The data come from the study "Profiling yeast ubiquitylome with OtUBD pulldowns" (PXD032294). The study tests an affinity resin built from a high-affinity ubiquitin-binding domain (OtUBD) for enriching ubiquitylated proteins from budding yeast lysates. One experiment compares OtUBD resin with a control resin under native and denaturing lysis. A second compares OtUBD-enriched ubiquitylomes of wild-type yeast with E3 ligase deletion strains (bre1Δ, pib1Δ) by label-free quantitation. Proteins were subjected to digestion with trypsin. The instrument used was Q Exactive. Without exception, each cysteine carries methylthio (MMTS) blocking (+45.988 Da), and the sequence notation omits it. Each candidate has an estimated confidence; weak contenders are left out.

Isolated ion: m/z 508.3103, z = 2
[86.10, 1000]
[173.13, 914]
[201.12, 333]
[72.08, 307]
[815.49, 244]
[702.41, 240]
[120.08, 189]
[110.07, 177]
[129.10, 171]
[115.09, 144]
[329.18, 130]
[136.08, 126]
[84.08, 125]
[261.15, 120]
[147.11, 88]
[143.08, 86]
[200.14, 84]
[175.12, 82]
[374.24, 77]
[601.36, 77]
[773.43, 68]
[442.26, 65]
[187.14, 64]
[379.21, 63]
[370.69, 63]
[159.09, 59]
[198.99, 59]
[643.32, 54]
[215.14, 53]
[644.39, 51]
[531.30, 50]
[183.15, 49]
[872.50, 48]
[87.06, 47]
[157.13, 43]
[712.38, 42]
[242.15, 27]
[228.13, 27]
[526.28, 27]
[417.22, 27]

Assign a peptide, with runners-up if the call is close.
SLLTNLLNK (confidence 0.99)

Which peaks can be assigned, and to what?
84.08 K-NH3 immonium, 86.10 L/I immonium, 87.06 N immonium, 129.10 y1-H2O, 147.11 y1, 173.13 a2, 187.14 internal LT-CO, 200.14 internal NL-CO, 201.12 b2, 215.14 internal LT, 228.13 internal NL, 261.15 y2, 329.18 internal LTN, 374.24 y3, 442.26 internal LLTN, 601.36 y5, 702.41 y6, 815.49 y7

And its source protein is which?
GTPase-GDP dissociation stimulator BEM4 (BEM4, P39011), residues 458 to 466.

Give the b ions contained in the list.
b2.

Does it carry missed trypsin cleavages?
Zero missed sites.